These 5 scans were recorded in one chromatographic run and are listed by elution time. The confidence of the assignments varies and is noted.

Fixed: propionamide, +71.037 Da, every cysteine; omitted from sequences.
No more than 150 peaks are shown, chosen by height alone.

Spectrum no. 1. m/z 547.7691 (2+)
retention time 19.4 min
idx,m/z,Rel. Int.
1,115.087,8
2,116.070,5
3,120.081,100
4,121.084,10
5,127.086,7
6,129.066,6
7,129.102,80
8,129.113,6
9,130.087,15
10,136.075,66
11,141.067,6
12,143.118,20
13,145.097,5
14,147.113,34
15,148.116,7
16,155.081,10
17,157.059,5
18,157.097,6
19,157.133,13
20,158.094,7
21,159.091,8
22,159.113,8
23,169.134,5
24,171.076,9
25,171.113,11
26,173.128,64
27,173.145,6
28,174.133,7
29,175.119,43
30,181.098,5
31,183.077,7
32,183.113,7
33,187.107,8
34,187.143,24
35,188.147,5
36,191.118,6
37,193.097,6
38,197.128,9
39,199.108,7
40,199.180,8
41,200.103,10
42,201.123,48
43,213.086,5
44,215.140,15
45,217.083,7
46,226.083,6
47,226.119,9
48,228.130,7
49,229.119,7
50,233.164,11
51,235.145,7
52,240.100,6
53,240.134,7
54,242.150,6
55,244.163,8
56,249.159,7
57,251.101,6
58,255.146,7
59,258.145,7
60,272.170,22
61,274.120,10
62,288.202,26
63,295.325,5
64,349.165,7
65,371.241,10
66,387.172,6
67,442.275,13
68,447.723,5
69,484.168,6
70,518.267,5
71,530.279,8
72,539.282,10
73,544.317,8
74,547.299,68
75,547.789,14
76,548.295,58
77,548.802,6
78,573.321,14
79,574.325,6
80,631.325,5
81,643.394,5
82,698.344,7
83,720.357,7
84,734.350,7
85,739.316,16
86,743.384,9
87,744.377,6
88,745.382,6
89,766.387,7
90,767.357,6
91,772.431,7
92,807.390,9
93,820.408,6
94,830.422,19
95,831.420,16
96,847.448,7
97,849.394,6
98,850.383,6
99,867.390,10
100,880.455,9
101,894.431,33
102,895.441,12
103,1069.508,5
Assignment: SLSSM(ox)MAVPR
Assignment confidence: 98%
Marked peaks: 129.113 R immonium | 158.094 y1-NH3 | 173.128 a2 | 174.133 a2 13C | 175.119 y1 | 183.113 b2-H2O | 201.123 b2 | 255.146 y2-NH3 | 272.170 y2 | 371.241 y3 | 442.275 y4 | 447.723 y8++ | 573.321 y5 | 574.325 y5 13C | 720.357 y6 | 807.390 y7 | 830.422 y8-CH4SO | 831.420 y8-CH4SO 13C | 894.431 y8 | 895.441 y8 13C

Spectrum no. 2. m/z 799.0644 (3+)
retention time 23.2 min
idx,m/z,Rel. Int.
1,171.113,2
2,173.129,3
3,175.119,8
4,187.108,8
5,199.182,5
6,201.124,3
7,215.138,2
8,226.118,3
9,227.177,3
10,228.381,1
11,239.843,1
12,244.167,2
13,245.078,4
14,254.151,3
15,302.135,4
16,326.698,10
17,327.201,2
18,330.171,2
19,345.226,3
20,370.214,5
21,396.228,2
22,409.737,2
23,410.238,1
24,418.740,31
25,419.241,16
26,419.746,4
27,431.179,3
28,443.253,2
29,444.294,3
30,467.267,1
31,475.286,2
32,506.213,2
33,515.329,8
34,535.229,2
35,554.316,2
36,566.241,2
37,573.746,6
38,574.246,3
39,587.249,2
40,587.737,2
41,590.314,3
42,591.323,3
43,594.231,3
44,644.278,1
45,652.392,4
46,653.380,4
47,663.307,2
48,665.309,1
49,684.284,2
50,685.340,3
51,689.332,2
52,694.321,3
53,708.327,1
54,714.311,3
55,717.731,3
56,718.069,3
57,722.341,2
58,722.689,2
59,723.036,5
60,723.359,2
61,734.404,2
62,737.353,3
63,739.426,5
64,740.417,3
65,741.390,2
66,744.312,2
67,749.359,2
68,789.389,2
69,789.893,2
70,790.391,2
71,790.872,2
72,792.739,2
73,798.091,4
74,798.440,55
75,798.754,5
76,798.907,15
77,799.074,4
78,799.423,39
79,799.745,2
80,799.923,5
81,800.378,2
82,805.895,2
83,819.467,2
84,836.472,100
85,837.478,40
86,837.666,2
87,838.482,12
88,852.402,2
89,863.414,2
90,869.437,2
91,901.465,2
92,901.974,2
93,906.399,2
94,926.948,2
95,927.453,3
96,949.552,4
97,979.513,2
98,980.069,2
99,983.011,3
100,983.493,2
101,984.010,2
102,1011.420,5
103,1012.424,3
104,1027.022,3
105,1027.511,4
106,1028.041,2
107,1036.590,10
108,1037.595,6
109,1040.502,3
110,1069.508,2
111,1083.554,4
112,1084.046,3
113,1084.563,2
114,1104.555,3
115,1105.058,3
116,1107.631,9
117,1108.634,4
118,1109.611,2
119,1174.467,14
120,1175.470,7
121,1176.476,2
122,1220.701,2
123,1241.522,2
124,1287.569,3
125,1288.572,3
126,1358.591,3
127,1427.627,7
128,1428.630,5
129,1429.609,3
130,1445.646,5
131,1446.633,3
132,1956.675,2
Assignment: SVDEYKDCYLASIPSHAVVAR isolated at M+1
Assignment confidence: 99%
Marked peaks: 171.113 int AV | 173.129 int SI-CO | 175.119 y1 | 187.108 b2 | 201.124 int SI | 245.078 int DE | 302.135 b3 | 326.698 y6++ | 327.201 y6++ 13C | 345.226 y3 | 370.214 y7++ | 409.737 y8-H2O++ | 410.238 y8-H2O++ 13C | 418.740 y8++ | 419.241 y8++ 13C | 419.746 y8++ 13C2 | 431.179 b4 | 444.294 y4 | 475.286 y9++ | 506.213 b8++ | 515.329 y5 | 554.316 y11++ | 587.737 b9++ | 591.323 int PSHAVV | 594.231 b5 | 644.278 b10++ | 652.392 y6 | 714.311 b12-H2O++ | 722.341 b6 | 739.426 y7 | 792.739 parent-H2O+++ | 836.472 y8 | 837.478 y8 13C | 838.482 y8 13C2 | 949.552 y9 | 1011.420 b8 | 1012.424 b8 13C | 1036.590 y10 | 1037.595 y10 13C | 1104.555 y19++ | 1105.058 y19++ 13C | 1107.631 y11 | 1108.634 y11 13C | 1174.467 b9 | 1175.470 b9 13C | 1176.476 b9 13C2 | 1220.701 y12 | 1287.569 b10 | 1288.572 b10 13C | 1358.591 b11 | 1427.627 b12-H2O | 1428.630 b12-H2O 13C | 1445.646 b12

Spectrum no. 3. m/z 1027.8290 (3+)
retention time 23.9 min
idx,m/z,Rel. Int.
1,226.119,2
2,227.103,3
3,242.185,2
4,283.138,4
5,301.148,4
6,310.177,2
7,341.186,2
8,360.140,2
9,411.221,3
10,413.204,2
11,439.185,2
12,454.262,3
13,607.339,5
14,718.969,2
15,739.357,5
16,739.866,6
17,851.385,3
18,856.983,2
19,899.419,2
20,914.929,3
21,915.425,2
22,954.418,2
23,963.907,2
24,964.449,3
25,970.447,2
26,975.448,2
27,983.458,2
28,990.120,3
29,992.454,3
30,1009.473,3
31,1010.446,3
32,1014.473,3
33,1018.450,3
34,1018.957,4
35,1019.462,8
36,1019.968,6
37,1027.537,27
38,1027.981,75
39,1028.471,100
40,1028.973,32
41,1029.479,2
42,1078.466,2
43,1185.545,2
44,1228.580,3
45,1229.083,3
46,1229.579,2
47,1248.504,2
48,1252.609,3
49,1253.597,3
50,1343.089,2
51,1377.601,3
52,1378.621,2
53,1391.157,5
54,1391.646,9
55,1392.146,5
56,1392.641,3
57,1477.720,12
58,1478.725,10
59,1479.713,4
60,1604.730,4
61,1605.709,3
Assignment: DGKPVESGFTTEEVQPQN(deam)KESWPVTYK
Assignment confidence: 80%
Alternatives: DGKPVESGFTTEEVQPQ(deam)NKESWPVTYK, 5%
Marked peaks, assuming the first: 226.119 int QP | 283.138 b3-H2O | 301.148 b3 | 310.177 y2 | 360.140 int TEE | 411.221 y3 | 454.262 int KPVE | 607.339 y5 | 739.357 y12++ | 851.385 b16++ | 899.419 b9-H2O | 992.454 y8-NH3 | 1228.580 y21++ | 1229.083 y21++ 13C | 1229.579 y21++ 13C2 | 1252.609 y10 | 1377.601 b13 | 1391.157 y24++ | 1477.720 y12 | 1478.725 y12 13C | 1604.730 b15

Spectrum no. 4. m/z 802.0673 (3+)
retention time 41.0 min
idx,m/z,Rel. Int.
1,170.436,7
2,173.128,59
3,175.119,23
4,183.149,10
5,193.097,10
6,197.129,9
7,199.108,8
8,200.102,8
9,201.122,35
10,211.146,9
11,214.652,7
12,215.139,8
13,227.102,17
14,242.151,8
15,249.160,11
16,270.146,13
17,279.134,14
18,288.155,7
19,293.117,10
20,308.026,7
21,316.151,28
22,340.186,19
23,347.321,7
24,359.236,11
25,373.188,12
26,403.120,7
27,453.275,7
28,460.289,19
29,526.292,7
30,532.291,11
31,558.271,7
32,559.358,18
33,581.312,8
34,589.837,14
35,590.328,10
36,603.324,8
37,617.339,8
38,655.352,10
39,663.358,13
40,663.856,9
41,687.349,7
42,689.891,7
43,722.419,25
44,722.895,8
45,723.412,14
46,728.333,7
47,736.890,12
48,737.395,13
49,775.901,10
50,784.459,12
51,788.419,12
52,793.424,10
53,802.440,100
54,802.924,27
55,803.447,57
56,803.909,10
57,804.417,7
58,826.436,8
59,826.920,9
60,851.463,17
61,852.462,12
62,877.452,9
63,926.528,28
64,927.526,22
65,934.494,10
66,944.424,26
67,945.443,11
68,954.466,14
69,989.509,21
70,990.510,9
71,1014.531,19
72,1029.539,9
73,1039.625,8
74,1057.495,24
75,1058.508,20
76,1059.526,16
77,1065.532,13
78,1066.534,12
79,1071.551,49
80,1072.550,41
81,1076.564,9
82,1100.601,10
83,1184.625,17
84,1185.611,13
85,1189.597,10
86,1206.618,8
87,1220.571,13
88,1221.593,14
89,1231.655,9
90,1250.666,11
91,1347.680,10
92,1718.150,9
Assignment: IPPAM(ox)DTW(ox)LYLGYEYVTAIR
Assignment confidence: 50%
Alternatives: IPP(ox)AM(ox)DTWLYLGYEYVTAIR, 15%; IPP(ox)AMDTW(ox)LYLGYEYVTAIR, 5%
Marked peaks, assuming the first: 175.119 y1 | 183.149 a2 | 211.146 b2 | 359.236 y3 | 460.289 y4 | 559.358 y5 | 722.419 y6 | 851.463 y7 | 852.462 y7 13C | 944.424 b8 | 1014.531 y8 | 1057.495 b9 | 1058.508 b9 13C | 1071.551 y9 | 1072.550 y9 13C | 1184.625 y10 | 1220.571 b10 | 1347.680 y11

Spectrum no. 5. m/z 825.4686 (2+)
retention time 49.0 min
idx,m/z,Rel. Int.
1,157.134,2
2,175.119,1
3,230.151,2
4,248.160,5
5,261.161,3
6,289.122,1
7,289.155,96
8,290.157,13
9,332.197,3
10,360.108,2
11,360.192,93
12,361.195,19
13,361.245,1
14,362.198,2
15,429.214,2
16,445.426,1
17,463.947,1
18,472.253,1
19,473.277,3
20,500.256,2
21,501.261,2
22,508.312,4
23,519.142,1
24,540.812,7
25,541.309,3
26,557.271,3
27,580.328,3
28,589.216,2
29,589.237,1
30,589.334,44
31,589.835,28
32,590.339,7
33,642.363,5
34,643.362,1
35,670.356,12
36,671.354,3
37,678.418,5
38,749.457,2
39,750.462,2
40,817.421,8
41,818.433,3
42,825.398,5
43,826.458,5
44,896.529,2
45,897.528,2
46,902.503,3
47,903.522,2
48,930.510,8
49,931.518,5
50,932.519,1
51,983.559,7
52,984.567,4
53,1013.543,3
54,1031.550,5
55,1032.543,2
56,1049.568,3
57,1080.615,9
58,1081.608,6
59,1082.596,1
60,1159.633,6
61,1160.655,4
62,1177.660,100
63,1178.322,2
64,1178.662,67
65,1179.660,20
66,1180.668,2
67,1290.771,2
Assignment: (fo)-IFAIPPSFAGIFLTK
Assignment confidence: 90%
Marked peaks: 230.151 y2-H2O | 248.160 y2 | 261.161 a2 | 289.155 b2 | 290.157 b2 13C | 332.197 a3 | 360.192 b3 | 361.195 b3 13C | 361.245 y3 | 362.198 b3 13C2 | 429.214 int PPSF | 473.277 b4 | 508.312 y4 | 540.812 y10++ | 541.309 y10++ 13C | 557.271 int PPSFAG | 580.328 y11-H2O++ | 589.334 y11++ | 589.835 y11++ 13C | 590.339 y11++ 13C2 | 678.418 y6 | 749.457 y7 | 750.462 y7 13C | 896.529 y8 | 897.528 y8 13C | 983.559 y9 | 984.567 y9 13C | 1080.615 y10 | 1177.660 y11 | 1178.662 y11 13C | 1179.660 y11 13C2 | 1180.668 y11 13C3

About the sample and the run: Proteolytic enzyme: trypsin. Data were collected with HCD fragmentation on Orbitrap Exploris 240.